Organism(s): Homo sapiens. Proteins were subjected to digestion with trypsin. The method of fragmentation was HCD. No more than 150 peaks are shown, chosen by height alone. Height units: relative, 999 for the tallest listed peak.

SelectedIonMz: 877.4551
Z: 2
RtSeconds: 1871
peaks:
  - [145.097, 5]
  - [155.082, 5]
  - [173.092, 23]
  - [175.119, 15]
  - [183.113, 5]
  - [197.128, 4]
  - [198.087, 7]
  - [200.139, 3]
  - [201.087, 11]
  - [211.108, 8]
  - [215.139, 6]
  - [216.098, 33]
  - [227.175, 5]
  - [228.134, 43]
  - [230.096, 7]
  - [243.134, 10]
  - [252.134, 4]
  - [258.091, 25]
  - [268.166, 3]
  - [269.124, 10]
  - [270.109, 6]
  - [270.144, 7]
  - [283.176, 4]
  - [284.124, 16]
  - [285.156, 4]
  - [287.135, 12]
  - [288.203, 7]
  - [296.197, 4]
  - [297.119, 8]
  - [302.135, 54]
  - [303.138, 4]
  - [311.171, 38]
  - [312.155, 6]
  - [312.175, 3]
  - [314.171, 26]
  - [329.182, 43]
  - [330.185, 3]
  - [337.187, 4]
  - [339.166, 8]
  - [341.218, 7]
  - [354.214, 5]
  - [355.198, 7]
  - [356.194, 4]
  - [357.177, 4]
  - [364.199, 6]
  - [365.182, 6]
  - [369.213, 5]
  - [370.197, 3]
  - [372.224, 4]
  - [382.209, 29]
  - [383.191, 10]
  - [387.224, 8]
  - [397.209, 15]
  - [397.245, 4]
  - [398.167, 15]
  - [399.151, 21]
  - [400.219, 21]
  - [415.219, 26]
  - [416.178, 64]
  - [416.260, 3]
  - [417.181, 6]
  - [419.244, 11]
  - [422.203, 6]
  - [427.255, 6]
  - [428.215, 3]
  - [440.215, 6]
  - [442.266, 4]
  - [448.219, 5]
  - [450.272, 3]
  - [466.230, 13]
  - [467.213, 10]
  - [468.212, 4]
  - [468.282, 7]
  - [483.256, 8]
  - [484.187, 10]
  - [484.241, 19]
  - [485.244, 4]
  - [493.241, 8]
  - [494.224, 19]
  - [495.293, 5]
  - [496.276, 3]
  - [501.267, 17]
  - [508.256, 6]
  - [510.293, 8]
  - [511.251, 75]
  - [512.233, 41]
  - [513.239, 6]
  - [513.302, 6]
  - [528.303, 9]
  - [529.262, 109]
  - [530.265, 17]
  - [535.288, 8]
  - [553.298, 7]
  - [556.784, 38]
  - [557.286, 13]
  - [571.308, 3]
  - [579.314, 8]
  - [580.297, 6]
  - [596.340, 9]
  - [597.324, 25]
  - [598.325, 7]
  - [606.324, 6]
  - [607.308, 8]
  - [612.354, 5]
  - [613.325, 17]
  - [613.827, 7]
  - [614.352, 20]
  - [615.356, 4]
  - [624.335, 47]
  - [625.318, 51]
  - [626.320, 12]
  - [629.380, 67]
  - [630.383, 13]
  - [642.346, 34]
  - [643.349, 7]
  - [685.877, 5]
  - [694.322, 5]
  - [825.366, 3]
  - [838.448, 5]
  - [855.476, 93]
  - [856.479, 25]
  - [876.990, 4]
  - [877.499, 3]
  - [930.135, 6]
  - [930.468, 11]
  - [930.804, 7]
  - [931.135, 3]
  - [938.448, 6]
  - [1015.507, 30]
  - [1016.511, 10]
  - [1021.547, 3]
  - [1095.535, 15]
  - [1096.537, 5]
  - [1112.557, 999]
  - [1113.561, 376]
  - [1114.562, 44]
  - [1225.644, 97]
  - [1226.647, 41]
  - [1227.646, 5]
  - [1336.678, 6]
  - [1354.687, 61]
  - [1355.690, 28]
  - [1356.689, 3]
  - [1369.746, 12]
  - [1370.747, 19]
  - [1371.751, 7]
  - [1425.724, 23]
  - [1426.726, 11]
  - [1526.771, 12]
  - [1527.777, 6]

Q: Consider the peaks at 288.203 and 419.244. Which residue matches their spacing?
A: gap=131.041; residue=methionine (M); residue mass=131.040

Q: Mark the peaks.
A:
175.119,y1 +R
288.203,y2 +L
419.244,y3 +M
629.380,y5 +PI
855.476,y7 +PE
1015.507,y8 +C[Carbamidomethyl]
508.256,y8^2
1112.557,y9 +P
556.784,y9^2
1225.644,y10 +I
613.325,y10^2
1354.687,y11 +E
1425.724,y12 +A
1526.771,y13 +T
228.134,b2 +LN
329.182,b3 +T
400.219,b4 +A
529.262,b5 +E
642.346,b6 +I
612.354,y5-17
838.448,y7-17
1095.535,y9-17
1336.678,y11-18
211.108,b2-17
311.171,b3-18
312.155,b3-17
382.209,b4-18
383.191,b4-17
511.251,b5-18
512.233,b5-17
624.335,b6-18
625.318,b6-17
200.139,a2
372.224,a4
501.267,a5
614.352,a6
145.097,internal TA-28
155.082,internal TA-18
173.092,internal TA
198.087,internal NT-18
201.087,internal AE
215.139,internal EI-28
216.098,internal NT
230.096,internal PC[Carbamidomethyl]-28
243.134,internal EI
258.091,internal PC[Carbamidomethyl]
269.124,internal NTA-18
284.124,internal TAE-18
287.135,internal NTA
302.135,internal TAE
314.171,internal AEI
415.219,internal TAEI
416.178,internal NTAE
484.187,internal PC[Carbamidomethyl]PE
694.322,internal PC[Carbamidomethyl]PEPI
303.138,internal TAE 13C
312.175,b3-18 13C
330.185,b3 13C
417.181,internal NTAE 13C
513.239,b5-17 13C
530.265,b5 13C
557.286,y9^2 13C
613.827,y10^2 13C
615.356,a6 13C
626.320,b6-17 13C
630.383,y5 13C
643.349,b6 13C
856.479,y7 13C
1016.511,y8 13C
1096.537,y9-17 13C
1113.561,y9 13C
1114.562,y9 13C2
1226.647,y10 13C
1227.646,y10 13C2
1355.690,y11 13C
1356.689,y11 13C2
1426.726,y12 13C
1527.777,y13 13C

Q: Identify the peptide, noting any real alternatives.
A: LNTAEIPC[Carbamidomethyl]PEPIMLR 0.99

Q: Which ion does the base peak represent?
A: That's y9 at m/z 1112.557, in other words the last 9 residues (PCPEPIMLR), charge 1+.

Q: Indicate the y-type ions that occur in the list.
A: y1, y2, y3, y5, y7, y8, y9, y10, y11, y12 and y13.